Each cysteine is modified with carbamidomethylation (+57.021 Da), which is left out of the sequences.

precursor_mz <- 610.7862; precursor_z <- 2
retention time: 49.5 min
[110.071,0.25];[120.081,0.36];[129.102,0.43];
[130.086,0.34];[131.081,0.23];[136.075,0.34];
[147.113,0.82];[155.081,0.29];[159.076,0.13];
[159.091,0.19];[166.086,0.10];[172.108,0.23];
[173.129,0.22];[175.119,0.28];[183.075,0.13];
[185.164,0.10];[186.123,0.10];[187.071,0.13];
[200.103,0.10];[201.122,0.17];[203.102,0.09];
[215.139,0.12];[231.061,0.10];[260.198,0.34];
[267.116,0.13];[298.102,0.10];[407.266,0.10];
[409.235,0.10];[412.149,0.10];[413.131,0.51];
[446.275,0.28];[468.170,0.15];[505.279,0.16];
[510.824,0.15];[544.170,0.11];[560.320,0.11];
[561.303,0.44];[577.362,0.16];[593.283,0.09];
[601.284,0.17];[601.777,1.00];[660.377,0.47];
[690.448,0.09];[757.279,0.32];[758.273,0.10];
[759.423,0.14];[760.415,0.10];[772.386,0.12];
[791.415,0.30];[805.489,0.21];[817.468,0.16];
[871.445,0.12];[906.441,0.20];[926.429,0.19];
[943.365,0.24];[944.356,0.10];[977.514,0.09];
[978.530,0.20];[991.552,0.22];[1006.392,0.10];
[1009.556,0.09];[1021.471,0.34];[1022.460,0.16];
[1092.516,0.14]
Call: QADDMVN[+0.9840]WLK (confidence 0.98)
PTMs: deamidation on N7 | Mass error: +2.9 ppm | Intensity explained: 56% | Bonds covered: 9 of 9 | Neutral mass: 1219.558 Da
Assignments: 601.777 p-H2O²⁺, 147.113 y1, 413.131 b4-NH3, 660.377 y5, 561.303 y4, 129.102 y1-H2O, 1021.471 y8, 130.086 y1-NH3, 260.198 y2, 757.279 b7-H2O, 791.415 y6, 446.275 y3, 943.365 b8-H2O, 172.108 a2, 906.441 y7, 159.091 imm(W), 1092.516 y9, 183.075 b2-NH3, 159.076 int AD-CO, 187.071 int AD, 544.170 b5-NH3, 758.273 b7-NH3, 231.061 int DD, 298.102 b3-NH3, 944.356 b8-NH3, 200.103 b2, 412.149 b4-H2O

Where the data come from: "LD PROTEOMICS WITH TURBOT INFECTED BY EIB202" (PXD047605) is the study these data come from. Derived from Scophthalmus maximus. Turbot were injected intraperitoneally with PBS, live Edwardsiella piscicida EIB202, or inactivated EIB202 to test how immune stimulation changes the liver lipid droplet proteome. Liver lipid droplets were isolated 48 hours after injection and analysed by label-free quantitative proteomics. The sample: material: liver lipid droplets; time: 48 hours post-injection; treatment: PBS injection (control). The proteins underwent trypsin digestion. MS/MS on Q Exactive HF, fragmentation by HCD.